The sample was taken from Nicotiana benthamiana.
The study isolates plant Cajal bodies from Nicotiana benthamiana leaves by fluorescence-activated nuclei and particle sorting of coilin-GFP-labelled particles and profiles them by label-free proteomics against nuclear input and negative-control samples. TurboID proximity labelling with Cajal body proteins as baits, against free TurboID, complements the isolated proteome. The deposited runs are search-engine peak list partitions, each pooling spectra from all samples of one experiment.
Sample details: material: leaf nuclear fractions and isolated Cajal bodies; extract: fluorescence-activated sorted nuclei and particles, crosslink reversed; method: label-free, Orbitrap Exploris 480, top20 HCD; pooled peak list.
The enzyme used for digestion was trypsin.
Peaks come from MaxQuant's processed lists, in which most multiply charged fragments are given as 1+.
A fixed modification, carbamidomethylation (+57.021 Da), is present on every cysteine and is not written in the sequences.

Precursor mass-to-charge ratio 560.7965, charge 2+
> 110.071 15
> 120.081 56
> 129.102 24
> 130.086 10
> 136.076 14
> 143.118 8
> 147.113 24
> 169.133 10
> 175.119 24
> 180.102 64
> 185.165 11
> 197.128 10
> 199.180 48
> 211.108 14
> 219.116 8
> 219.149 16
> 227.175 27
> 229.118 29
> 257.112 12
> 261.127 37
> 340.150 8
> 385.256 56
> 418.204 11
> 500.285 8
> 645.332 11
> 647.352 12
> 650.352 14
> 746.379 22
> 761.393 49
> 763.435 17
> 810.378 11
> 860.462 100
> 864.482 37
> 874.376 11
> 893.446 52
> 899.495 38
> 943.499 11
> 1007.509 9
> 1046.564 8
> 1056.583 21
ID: LM(ox)VNFDPIR (firm, 99%)
PTMs: oxidation on M2 | Molecular formula: C50H81N13O14S | Calculated mass: 1119.5747 Da | Share of listed intensity explained: 38% | Bond coverage: 6 of 8 | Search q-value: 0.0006 | Observed mass: 1119.578 Da | Order not fixed by the main ion series: L1-M2, P7-I8
Peak labels: y7 = 860.462, immonium F = 120.081, y3 = 385.256, y6 = 761.393, b2 = 261.127, y1 = 175.119, y5 = 647.352, y8-CH4SO = 943.499, b2-CH4SO = 197.128, y4 = 500.285